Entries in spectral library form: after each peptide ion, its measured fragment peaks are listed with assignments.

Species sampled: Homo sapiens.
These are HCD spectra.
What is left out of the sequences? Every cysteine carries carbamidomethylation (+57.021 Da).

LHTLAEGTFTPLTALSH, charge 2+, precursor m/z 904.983
[
    251.151=10000 "b(2)"
    352.199=4739 "b(3)"
    738.417=4246 "y(7)"
    156.077=3823 "y(1)"
    243.109=3806 "y(2)"
    1144.602=2615 "y(11)"
    896.479=2542 "parent-H2O 2+ iso1"
    1558.813=2306 "y(15)"
    536.321=2219 "b(5)"
    1344.686=2195 "y(13)"
    110.072=2167 "immonium H"
    665.363=2137 "b(6)"
    895.979=1958 "parent-H2O 2+"
    234.124=1881
    334.188=1826 "b(3)-H2O"
    839.458=1786 "y(8)"
    166.061=1577
    1273.647=1577 "y(12)"
    1071.550=1509 "b(10)"
    528.280=1416 "y(5)"
    223.156=1415 "a(2)"
    1457.767=1271 "y(14)"
    356.193=1252 "y(3)"
    447.273=1212 "b(4)-H2O"
    427.231=1175 "y(4)"
    225.099=1107 "y(2)-H2O"
    465.284=1056 "b(4)"
    647.353=1028 "b(6)-H2O"
    986.533=1011 "y(9)"
    1053.540=1004 "b(10)-H2O"
    239.114=941 "internal HT"
    848.943=916 "y(16) 2+ iso1"
    518.309=905 "b(5)-H2O"
    823.433=891 "b(8)"
    1087.581=805 "y(10)"
    722.384=775 "b(7)"
    848.440=761 "y(16) 2+"
    294.182=735
    887.474=715
    805.422=690 "b(8)-H2O"
]
Probability correct: 0.99